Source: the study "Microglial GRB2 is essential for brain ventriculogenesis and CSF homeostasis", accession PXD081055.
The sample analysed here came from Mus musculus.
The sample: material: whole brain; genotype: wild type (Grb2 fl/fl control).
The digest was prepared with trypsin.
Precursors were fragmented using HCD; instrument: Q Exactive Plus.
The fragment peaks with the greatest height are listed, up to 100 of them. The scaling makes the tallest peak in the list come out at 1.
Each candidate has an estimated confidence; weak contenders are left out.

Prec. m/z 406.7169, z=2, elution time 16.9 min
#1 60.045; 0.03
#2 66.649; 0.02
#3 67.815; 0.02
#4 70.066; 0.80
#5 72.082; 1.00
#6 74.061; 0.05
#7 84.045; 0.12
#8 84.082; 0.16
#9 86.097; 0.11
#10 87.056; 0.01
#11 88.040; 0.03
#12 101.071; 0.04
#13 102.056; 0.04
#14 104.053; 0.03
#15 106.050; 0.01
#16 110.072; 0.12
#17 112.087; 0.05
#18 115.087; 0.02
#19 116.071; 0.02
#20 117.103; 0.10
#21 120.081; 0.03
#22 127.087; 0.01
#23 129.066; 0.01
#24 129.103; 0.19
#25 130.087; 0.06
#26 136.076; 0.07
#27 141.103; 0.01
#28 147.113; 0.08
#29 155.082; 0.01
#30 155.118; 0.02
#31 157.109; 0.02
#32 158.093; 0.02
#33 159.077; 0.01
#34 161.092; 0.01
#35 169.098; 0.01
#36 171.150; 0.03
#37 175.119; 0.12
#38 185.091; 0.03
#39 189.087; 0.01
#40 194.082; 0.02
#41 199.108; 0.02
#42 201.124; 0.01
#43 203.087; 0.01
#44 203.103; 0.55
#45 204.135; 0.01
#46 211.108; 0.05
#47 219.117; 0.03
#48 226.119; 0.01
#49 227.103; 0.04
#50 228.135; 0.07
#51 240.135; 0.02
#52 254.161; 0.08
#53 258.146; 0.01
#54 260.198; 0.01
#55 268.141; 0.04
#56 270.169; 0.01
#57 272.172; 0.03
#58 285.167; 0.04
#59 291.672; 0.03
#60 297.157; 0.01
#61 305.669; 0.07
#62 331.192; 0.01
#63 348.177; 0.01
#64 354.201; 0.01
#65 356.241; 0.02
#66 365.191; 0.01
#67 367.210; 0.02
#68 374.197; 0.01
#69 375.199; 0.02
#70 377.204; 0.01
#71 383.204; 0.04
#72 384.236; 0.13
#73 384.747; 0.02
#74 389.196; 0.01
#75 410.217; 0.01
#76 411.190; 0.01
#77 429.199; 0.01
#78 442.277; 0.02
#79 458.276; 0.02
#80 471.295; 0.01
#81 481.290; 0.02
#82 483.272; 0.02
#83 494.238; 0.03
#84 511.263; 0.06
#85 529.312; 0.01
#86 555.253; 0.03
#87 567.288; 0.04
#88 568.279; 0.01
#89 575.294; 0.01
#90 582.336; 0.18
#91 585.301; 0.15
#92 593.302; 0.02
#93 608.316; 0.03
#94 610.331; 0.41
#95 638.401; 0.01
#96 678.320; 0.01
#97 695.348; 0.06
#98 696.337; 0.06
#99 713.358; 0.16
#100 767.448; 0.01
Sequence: VQRPEPS - 0.99
Modified residues: none | Molecular formula: C34H57N11O12 | Theoretical neutral mass: 811.4188 Da | Explained intensity: 69% | Bond coverage: 6 of 6 | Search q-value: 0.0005 | Protein match: Microtubule-associated protein 6 (Map6, Q7TSJ2) | Species: Mus musculus | Observed mass: 811.419 Da | Peptide ends: one end was not made by the enzyme
Assigned peaks: {"Imm-S": 60.045, "Imm-P": 70.066, "Imm-V": 72.082, "Imm-E-H2O": 84.045, "y1-H2O": 88.040, "Imm-Q": 101.071, "Imm-E": 102.056, "y1": 106.050, "Imm-R-NH3": 112.087, "y2-H2O": 185.091, "int PE-CO": 199.108, "y2": 203.103, "b2-NH3": 211.108, "int PE": 227.103, "b2": 228.135, "int RP": 254.161, "int QR": 285.167, "b5-NH3²⁺": 297.157, "b5²⁺": 305.669, "y6-H2O²⁺": 348.177, "a3": 356.241, "b3-NH3": 367.210, "int RPE": 383.204, "b3": 384.236, "y4-H2O": 411.190, "y4": 429.199, "b4": 481.290, "int QRPE": 511.263, "y5-H2O": 567.288, "y5-NH3": 568.279, "a5": 582.336, "y5": 585.301, "b5-NH3": 593.302, "b5": 610.331, "y6-H2O": 695.348, "y6-NH3": 696.337, "y6": 713.358}